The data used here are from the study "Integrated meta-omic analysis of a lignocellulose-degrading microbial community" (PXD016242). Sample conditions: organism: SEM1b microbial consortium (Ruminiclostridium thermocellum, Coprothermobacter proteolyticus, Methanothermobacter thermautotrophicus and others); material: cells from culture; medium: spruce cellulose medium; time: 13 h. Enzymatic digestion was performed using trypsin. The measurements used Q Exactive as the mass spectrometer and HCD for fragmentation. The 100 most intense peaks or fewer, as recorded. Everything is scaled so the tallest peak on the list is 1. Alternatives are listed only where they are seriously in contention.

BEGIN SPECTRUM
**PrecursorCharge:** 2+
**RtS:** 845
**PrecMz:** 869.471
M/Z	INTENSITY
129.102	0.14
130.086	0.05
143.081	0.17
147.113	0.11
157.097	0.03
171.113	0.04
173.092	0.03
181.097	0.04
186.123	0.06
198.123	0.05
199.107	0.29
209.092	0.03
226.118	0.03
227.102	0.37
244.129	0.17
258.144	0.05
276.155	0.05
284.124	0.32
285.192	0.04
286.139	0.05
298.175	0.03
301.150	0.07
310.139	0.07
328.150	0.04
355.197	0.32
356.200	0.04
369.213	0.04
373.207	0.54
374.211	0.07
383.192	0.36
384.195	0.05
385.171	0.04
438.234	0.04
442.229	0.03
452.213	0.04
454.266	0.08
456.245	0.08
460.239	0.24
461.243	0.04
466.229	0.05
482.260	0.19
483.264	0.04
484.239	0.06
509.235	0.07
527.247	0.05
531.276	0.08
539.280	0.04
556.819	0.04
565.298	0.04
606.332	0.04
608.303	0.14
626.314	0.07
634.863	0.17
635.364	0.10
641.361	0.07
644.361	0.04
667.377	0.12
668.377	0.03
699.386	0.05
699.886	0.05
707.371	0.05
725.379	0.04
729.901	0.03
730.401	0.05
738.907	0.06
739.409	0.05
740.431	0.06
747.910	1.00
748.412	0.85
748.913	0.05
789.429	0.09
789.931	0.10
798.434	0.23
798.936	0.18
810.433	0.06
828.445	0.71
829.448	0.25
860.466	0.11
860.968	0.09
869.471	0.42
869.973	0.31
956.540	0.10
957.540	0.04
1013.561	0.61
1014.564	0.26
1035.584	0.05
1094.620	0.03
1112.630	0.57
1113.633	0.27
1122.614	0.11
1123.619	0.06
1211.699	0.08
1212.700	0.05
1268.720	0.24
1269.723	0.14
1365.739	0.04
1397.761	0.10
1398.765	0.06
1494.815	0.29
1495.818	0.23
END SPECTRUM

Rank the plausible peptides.
AATPQ[Deamidated]GVVGKPSLASPEK
Confidence: 99%

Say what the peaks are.
y(1)-H2O 129.10
y(1)-NH3 130.09
b(2) 143.08
y(1) 147.11
internal GV 157.10
internal TP-CO 171.11
internal AT 173.09
internal TP-H2O 181.10
internal GK 186.12
internal TP 199.11
b(3)-H2O 226.12
internal PQ[Deamidated] 227.10
b(3) 244.13
y(2)-H2O 258.14
y(2) 276.16
internal PQ[Deamidated]G 284.12
internal VGK 285.19
internal Q[Deamidated]GV 286.14
internal PSL 298.18
internal TPQ[Deamidated]-H2O 310.14
internal TPQ[Deamidated] 328.15
y(3)-H2O 355.20
y(3)-H2O 13C 356.20
internal PSLA 369.21
y(3) 373.21
y(3) 13C 374.21
internal PQ[Deamidated]GV 383.19
internal PQ[Deamidated]GV 13C 384.20
internal TPQ[Deamidated]G 385.17
y(4)-H2O 442.23
b(5)-H2O 452.21
internal PSLAS 456.25
y(4) 460.24
y(4) 13C 461.24
internal PQ[Deamidated]GVV 482.26
internal PQ[Deamidated]GVV 13C 483.26
b(6)-H2O 509.24
b(6) 527.25
y(5) 531.28
b(12)-NH3++ 539.28
y(11)++ 556.82
b(7)-H2O 608.30
b(7) 626.31
y(13)++ 634.86
y(13)++ 13C 635.36
y(6) 644.36
y(14)++ 699.39
y(14)++ 13C 699.89
b(8)-H2O 707.37
b(8) 725.38
y(15)-H2O++ 738.91
y(15)-H2O++ 13C 739.41
y(15)++ 747.91
y(15)++ 13C 748.41
y(15)++ 13C2 748.91
y(16)-H2O++ 789.43
y(16)-H2O++ 13C 789.93
y(16)++ 798.43
y(16)++ 13C 798.94
y(8)-H2O 810.43
y(8) 828.45
y(8) 13C 829.45
parent-H2O++ 860.47
parent-H2O++ 13C 860.97
parent++ 869.47
parent++ 13C 869.97
y(9) 956.54
y(9) 13C 957.54
y(10) 1013.56
y(10) 13C 1014.56
y(11)-H2O 1094.62
y(11) 1112.63
y(11) 13C 1113.63
y(12) 1211.70
y(12) 13C 1212.70
y(13) 1268.72
y(13) 13C 1269.72
b(15) 1365.74
y(14) 1397.76
y(14) 13C 1398.77
y(15) 1494.82
y(15) 13C 1495.82